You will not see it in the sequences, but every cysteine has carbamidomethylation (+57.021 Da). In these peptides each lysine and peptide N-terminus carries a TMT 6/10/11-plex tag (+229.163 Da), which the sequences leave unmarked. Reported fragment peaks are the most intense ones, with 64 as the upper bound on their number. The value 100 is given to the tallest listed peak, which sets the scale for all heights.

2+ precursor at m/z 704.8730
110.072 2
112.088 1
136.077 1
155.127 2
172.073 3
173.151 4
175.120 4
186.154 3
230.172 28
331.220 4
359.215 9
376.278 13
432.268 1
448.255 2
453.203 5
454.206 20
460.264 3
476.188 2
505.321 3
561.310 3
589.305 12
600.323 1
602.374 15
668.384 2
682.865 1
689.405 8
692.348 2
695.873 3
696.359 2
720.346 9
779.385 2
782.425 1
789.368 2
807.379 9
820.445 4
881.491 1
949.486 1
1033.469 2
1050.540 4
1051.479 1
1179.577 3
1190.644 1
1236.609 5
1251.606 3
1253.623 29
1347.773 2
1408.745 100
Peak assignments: 376.278 = y1, 505.321 = y2, 602.374 = y3, 689.405 = y4, 820.445 = y5, 949.486 = y6, 1050.540 = y7, 359.215 = b1, 460.264 = b2, 589.305 = b3, 720.346 = b4, 807.379 = b5, 1033.469 = b7, 789.368 = b5-H2O, 331.220 = a1, 432.268 = a2, 561.310 = a3, 692.348 = a4, 779.385 = a5, 695.873 = parent-H2O^2+, 696.359 = parent-NH3^2+, 1408.745 = parent, 230.172 = tag ion
Best match: ETEMSPEK, very strong, 99%
Elemental formula: C54[13C]8H103N11[15N]2O21S | Monoisotopic mass: 1407.7321 Da | Bonds covered: 7 of 7 | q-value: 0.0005 | From protein: Chaperone SurA (surA, Q0KEA9) | Protein's organism: Cupriavidus necator | Measured neutral mass: 1407.731 Da

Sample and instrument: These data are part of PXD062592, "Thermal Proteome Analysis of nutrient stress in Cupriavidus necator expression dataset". The sample originates from Cupriavidus necator H16. Sample conditions: strain: H16; material: cells. Digestion of the proteins employed trypsin. MS/MS acquired on Q Exactive. Fragments with a clear isotope pattern were recalculated as singly charged ions.